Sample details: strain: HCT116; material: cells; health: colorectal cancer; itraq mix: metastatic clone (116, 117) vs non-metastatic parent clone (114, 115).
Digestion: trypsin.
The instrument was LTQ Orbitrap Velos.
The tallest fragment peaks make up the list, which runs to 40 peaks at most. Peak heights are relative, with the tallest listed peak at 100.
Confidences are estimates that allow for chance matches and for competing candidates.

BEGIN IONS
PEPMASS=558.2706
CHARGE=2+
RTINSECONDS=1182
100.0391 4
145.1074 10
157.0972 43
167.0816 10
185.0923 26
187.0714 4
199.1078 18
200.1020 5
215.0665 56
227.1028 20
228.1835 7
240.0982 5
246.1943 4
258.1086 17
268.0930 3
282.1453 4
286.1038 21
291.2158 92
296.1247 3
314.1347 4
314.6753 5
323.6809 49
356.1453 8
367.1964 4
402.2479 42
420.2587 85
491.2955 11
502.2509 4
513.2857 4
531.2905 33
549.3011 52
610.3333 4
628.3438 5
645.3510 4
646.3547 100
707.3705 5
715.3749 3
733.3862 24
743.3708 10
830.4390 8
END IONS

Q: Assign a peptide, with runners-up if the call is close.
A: [Acetyl]-GDAPSPEEK[iTRAQ4plex]
Conf.: almost certain, 99%

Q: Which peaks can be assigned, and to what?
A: 291.2158 -> y1 | 420.2587 -> y2 | 549.3011 -> y3 | 646.3547 -> y4 | 323.6809 -> y4^2+ | 733.3862 -> y5 | 367.1964 -> y5^2+ | 830.4390 -> y6 | 100.0391 -> b1 | 215.0665 -> b2 | 286.1038 -> b3 | 402.2479 -> y2-H2O | 531.2905 -> y3-H2O | 628.3438 -> y4-H2O | 314.6753 -> y4-H2O^2+ | 715.3749 -> y5-H2O | 268.0930 -> b3-H2O | 187.0714 -> a2 | 258.1086 -> a3 | 157.0972 -> PS-CO internal | 167.0816 -> PS-H2O internal | 185.0923 -> PS internal | 199.1078 -> PE-CO internal | 227.1028 -> PE internal | 282.1453 -> PSP internal | 296.1247 -> SPE-H2O internal | 314.1347 -> SPE internal | 356.1453 -> PEE internal

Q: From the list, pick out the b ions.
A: b1, b2 and b3.

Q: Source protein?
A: Tyrosine--tRNA ligase, cytoplasmic (YARS1, P54577), residues 2 to 10.

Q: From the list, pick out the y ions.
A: y1, y2, y3, y4, y5 and y6.